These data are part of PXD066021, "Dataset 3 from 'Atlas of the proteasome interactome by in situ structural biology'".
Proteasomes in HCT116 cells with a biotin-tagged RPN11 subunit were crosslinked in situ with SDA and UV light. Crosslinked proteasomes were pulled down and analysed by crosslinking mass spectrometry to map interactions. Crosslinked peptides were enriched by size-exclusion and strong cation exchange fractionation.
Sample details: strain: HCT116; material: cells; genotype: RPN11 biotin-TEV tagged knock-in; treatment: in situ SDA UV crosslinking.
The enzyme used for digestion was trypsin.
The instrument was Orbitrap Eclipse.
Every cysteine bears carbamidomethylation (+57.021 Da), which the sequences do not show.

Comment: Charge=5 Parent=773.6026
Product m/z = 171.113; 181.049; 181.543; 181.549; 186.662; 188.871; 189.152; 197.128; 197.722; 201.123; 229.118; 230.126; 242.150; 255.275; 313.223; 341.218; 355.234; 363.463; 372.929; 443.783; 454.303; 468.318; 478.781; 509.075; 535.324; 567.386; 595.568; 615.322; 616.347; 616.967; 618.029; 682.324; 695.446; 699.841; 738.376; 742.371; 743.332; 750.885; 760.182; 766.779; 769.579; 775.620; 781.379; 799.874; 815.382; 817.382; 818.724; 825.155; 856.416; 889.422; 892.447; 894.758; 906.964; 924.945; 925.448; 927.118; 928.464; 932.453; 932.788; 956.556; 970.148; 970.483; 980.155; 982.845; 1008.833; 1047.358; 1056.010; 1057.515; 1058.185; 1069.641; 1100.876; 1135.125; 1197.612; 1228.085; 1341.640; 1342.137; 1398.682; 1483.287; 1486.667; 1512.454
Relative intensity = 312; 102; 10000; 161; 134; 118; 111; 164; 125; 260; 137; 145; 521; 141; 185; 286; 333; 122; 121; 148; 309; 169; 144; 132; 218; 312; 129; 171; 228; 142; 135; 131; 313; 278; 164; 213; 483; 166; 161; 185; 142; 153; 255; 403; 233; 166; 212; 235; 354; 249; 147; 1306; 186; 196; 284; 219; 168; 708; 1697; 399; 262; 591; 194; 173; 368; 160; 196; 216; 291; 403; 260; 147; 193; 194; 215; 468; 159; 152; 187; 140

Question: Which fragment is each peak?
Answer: b2 (171.113); b3 (242.150); a4 (313.223); b4 (341.218); internal LLQ (355.234); b5 (454.303); b6 (567.386); y15(3+) (616.967); b7 (695.446); y12(2+) (743.332); y13(2+) (799.874); y6 (815.382); y20(3+) (818.724); y14(2+) (856.416); y22(3+) (894.758); y15(2+) (924.945); y15(2+) iso1 (925.448); y7 (928.464); y23(3+) (932.453); y23(3+) iso1 (932.788); b9 (956.556); y24(3+) (970.148); y24(3+) iso1 (970.483); y17(2+) (1056.010); b10 (1069.641); y22(2+) (1341.640); y22(2+) iso1 (1342.137)

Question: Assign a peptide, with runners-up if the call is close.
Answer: VAAVLLQFNLIDLDDLYVHLLPADNCIMDEHKR
Posterior probability: 99%

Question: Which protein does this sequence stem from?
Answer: THO complex subunit 2 (THOC2, Q8NI27), residues 269 to 301.

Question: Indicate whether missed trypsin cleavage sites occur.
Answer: Number missed: 1, directly after K32.